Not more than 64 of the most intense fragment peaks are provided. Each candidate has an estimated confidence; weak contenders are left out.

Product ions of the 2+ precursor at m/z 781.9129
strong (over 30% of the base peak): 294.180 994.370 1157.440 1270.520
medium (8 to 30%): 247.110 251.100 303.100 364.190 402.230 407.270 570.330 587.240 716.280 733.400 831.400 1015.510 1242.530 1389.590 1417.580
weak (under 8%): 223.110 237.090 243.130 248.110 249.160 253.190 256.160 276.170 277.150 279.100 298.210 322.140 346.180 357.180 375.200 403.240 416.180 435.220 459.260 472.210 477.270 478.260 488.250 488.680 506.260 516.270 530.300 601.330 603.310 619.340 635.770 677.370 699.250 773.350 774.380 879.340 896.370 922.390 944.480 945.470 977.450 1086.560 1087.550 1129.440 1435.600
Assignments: 402.230 is y4; 516.270 is y5 +N; 603.310 is y6 +S; 774.380 is y8 +GN; 831.400 is y9 +G; 944.480 is y10 +L; 1015.510 is y11 +A; 1086.560 is y12 +A; 251.100 is b2 +SY; 364.190 is b3 +L; 477.270 is b4 +L; 619.340 is b6 +AA; 346.180 is b3-H2O; 459.260 is b4-H2O; 530.300 is b5-H2O; 601.330 is b6-H2O; 223.110 is a2
Possible identities:
1. SYLLAALGGNSNPSAK (confident)
Calculated mass: 1561.8100 Da
Precursor error: +0.8 ppm
Cleavages seen: 10 of 15
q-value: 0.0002
Precursor neutral mass: 1561.811 Da
Residues whose order the peaks leave open: S1-Y2, G9-N10, P13-K16

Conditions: Taxonomy: Rattus norvegicus. The sample was digested using trypsin. Spectra were acquired on Q Exactive HF-X.